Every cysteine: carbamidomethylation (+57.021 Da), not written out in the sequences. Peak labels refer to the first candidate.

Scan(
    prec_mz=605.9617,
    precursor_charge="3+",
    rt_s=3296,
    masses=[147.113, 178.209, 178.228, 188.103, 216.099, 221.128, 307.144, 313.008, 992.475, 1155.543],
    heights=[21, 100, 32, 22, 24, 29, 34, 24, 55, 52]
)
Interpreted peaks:
| m/z | ion |
|---|---|
| 147.113 | y1 |
| 188.103 | a2 |
| 216.099 | b2 |
| 307.144 | y2 |
| 992.475 | y7 |
| 1155.543 | y8 |
Possible peptides:
- NTFQGIYSDQK[+114.0429]ICK 0.90
Modified residues: a diglycine remnant of ubiquitin on K11; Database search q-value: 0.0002; Protein: Ubiquitin carboxyl-terminal hydrolase 24 (USP24, Q9UPU5)

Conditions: Taxon: Homo sapiens. The study maps ubiquitylation sites in the ubiquitin ligase mysterin by ubiquitin remnant (K-ε-GG) profiling. HEK293T cells transiently expressed FLAG-tagged wild-type mysterin or its RING finger, RZ finger, ATPase, or combined mutants, or an empty mock control, each in duplicate. Recorded for this sample: strain: HEK293T; material: cells; genotype: mysterin RING finger and ATPase mutant (H4014N/K2426A/K2775A) overexpression; extract: K-ε-GG ubiquitin remnant peptide enrichment. The peptides result from digestion with trypsin. Data were collected with HCD fragmentation on Orbitrap Fusion Lumos.